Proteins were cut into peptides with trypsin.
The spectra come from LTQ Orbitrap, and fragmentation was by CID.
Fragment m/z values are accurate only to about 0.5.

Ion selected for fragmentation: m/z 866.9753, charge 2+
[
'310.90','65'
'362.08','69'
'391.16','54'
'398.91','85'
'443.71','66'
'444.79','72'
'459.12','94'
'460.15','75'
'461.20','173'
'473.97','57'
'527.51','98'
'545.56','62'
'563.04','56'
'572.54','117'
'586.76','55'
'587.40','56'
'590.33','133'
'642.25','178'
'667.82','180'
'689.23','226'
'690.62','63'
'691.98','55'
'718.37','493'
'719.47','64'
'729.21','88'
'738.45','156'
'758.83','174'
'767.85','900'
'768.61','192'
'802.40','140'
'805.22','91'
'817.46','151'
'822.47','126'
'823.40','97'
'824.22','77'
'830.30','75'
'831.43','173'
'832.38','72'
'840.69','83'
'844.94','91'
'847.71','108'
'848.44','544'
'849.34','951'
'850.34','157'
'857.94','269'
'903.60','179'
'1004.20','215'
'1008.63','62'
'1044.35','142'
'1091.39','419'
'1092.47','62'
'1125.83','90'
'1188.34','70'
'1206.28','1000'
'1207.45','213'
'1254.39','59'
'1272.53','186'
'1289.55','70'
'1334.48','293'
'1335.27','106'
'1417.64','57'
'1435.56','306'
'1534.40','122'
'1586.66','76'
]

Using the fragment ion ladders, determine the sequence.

Precursor at m/z 866.9753 and 2+, hence neutral mass 1731.936 Da.

y series (read from the C-terminus; start 19.018, water plus a proton):
y ion 461.20: +442.18 = a stretch of undetermined residues
y ion 590.33: +129.13 = E
y ion 689.23: +98.90 = V
y ion 802.40: +113.17 = L/I
y ion 1004.20: +201.80 = perhaps A + M, or D + S, or T + T (order unknown)
y ion 1091.39: +87.19 = S
y ion 1206.28: +114.89 = D
y ion 1334.48: +128.20 = K/Q
y ion 1435.56: +101.08 = T
y ion 1534.40: +98.84 = V
Gap from the last y ion to MH+: 198.54 = perhaps P + T, or V + V (order unknown)

Starting from a proton (1.007), the b series reads from the N-terminus:
b ion 398.91: +397.90 = a stretch of undetermined residues
b ion 642.25: +243.34 = perhaps D + K/Q, or E + N, or G + W, or R + S (order unknown)
b ion 729.21: +86.96 = S
b ion 830.30: +101.09 = T
b ion 1044.35: +214.05 = perhaps D + V, or L/I + T (order unknown)
b ion 1272.53: +228.18 = perhaps D + L/I, or E + V, or M + P, or N + N (order unknown)
b ion 1586.66: +314.13 = perhaps K/Q + W (order unknown)
MH+ less water exceeds the last b ion by 128.27, corresponding to K/Q

Across the two ladders, b 830.30 to the complement of y 802.40: 101.25 = T

Reading, N- to C-terminus: (198.54 Da)VT(K/Q)DSTTLVE(314.13 Da)(K/Q) (unresolved stretches are given as masses). Mass does not tell L from I, so L stands for either.

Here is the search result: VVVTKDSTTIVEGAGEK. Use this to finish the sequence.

The gap of 198.54 is VV, calculated 198.137.
The gap of 314.13 is GAGE, calculated 314.123.
Total: 1731.925 Da calculated, 1731.936 Da from the precursor.

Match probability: 0.99
Fragment annotation: 398.91 [b4], 461.20 [y5], 590.33 [y6], 642.25 [b6], 667.82 [y13 2+], 689.23 [y7], 718.37 [y14 2+], 729.21 [b7], 758.83 [y15-H2O 2+], 767.85 [y15 2+], 802.40 [y8], 817.46 [y16 2+], 830.30 [b8], 857.94 [parent-H2O 2+], 1004.20 [y10], 1044.35 [b10], 1091.39 [y11], 1092.47 [y11 iso1], 1188.34 [y12-H2O], 1206.28 [y12], 1207.45 [y12 iso1], 1254.39 [b12-H2O], 1272.53 [b12], 1334.48 [y13], 1417.64 [y14-H2O], 1435.56 [y14], 1534.40 [y15], 1586.66 [b16]